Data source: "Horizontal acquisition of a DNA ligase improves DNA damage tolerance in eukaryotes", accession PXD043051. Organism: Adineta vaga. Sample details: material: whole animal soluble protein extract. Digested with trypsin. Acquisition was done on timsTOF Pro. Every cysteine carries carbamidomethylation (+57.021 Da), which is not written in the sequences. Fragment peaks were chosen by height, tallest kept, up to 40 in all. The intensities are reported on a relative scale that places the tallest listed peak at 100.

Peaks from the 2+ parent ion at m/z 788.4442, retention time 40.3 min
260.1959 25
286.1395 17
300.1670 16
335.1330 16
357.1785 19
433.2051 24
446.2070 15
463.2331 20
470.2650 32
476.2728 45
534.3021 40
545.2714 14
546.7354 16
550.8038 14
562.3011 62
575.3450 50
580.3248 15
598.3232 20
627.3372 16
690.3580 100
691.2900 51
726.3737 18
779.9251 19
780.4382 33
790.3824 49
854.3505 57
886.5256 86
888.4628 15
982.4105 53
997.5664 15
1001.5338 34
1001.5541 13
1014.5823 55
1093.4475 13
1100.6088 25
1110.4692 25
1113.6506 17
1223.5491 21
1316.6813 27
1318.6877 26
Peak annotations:
ion	m/z
y2 +LK	260.1959
y4 +TD	476.2728
y5 +V	575.3450
y8 +PTI	886.5256
y9 +Q	1014.5823
y10 +V	1113.6506
b3 +KGN	300.1670
b4 +Y	463.2331
b5 +V	562.3011
b6 +Q	690.3580
b8 +PT	888.4628
b9 +I	1001.5338
b10 +V	1100.6088
b10++	550.8038
b12 +TD	1316.6813
y9-NH3	997.5664
b4-NH3	446.2070
b5-NH3	545.2714
a5	534.3021
prec-NH3++	779.9251
GNY internal	335.1330
PTIVTD internal	627.3372
Sequence: KGNYVQPTIVTDLK (prob. 99%)
Modifications: none | Elemental formula: C71H118N18O22 | Calculated mass: 1574.8668 Da | Matched intensity: 59% | Measured neutral mass: 1574.874 Da